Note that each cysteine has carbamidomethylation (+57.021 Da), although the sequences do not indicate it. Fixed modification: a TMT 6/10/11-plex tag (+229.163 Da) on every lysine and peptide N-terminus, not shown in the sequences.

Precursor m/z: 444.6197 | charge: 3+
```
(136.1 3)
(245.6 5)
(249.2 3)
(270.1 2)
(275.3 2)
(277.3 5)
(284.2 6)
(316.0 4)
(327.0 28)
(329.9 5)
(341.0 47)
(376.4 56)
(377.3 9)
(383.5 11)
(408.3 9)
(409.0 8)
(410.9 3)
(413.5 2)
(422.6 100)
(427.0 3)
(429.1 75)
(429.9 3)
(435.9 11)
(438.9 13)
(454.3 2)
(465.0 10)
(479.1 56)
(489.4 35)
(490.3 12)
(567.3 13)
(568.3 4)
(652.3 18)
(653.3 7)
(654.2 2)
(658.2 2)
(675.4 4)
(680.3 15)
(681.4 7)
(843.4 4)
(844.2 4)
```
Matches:
1. HSLLYLK - 99%
Modifications: only the fixed ones | Monoisotopic mass: 1330.8379 Da | Cleavages seen: 4 of 6 | Taxon: Mus musculus | Neutral mass: 1330.837 Da
Explained peaks: 376.4 y1; 489.4 y2; 652.3 y3; 327.0 y3²⁺; 383.5 y4²⁺; 567.3 b3; 284.2 b3²⁺; 680.3 b4; 341.0 b4²⁺; 843.4 b5; 422.6 b5²⁺; 479.1 b6²⁺; 438.9 parent-H2O³⁺; 136.1 imm. Y; 377.3 y1 isotope; 490.3 y2 isotope; 568.3 b3 isotope; 653.3 y3 isotope; 681.4 b4 isotope

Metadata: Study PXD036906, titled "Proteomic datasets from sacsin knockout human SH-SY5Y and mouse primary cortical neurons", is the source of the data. Species: Mus musculus. Proteolysis was carried out with trypsin. How were the ions fragmented? By CID. Fragment m/z values are accurate only to about 0.5.